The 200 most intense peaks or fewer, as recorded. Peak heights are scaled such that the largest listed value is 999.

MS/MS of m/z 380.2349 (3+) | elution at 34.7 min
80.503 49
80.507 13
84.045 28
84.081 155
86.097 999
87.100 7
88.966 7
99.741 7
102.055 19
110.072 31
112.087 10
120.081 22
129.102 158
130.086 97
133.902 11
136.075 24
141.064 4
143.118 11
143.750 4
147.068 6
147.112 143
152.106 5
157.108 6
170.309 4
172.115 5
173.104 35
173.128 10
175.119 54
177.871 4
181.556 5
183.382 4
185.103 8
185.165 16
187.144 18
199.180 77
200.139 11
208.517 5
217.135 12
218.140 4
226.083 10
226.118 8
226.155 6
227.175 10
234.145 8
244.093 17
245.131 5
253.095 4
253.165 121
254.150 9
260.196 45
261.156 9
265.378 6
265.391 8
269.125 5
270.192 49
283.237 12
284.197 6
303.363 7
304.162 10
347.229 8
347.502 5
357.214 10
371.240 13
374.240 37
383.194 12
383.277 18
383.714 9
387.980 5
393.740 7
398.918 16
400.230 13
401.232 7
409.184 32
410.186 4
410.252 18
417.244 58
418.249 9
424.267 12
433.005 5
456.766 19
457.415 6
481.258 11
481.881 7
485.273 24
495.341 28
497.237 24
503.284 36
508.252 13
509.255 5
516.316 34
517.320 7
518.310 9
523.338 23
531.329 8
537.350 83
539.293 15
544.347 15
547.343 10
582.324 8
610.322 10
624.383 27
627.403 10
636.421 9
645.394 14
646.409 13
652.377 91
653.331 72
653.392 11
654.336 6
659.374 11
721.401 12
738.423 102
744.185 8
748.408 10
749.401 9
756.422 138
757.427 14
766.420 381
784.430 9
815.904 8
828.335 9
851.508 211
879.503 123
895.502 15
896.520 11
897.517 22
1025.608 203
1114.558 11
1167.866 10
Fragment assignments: 147.112 [y1 +K] | 260.196 [y2 +L] | 374.240 [y3 +N] | 503.284 [y4 +E] | 659.374 [y6 +GV] | 756.422 [y7 +P] | 456.766 [y8^2 +R] | 1025.608 [y9 +L] | 227.175 [b2 +LL] | 383.277 [b3 +R] | 537.350 [b5 +PG] | 636.421 [b6 +V] | 879.503 [b8 +EN] | 129.102 [y1-18] | 130.086 [y1-17] | 357.214 [y3-17] | 485.273 [y4-18] | 738.423 [y7-18] | 895.502 [y8-17] | 199.180 [a2] | 851.508 [a8] | 226.083 [EN-18 internal] | 244.093 [EN internal] | 254.150 [PGV internal] | 270.192 [LR internal] | 383.194 [PGVE internal] | 410.252 [RPGV internal] | 424.267 [LRPG internal] | 497.237 [PGVEN internal] | 610.322 [PGVENL internal] | 84.045 [imm. E-18] | 84.081 [imm. K-17] | 86.097 [imm. L/I] | 102.055 [imm. E] | 112.087 [imm. R-17] | 87.100 [imm. L/I+i] | 757.427 [y7+i]
Call: LLRPGVENLK
Assignment confidence: secure, 99%
Next best: none
Molecular formula: C51H91N15O14
Theoretical neutral mass: 1137.6870 Da
Precursor error: -3.6 ppm
Bond coverage: 9 of 9
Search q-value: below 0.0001
From protein: Proliferation-associated protein 2G4, 38kDa (M24 family) (A0A3Q0KPU0)
Likely also present: VGHDVIVIER [z=3] - 175.119 [y1] | 304.162 [y2] | 409.184 [b4] | 417.244 [y3] | 508.252 [b5] | 516.316 [y4]

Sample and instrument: Derived from Schistosoma mansoni. Conditions of this sample: material: esophageal fragment of adult worm; time: adult, 45 days after mouse infection. Enzymatic digestion was performed using trypsin. The spectra were recorded on Q Exactive HF.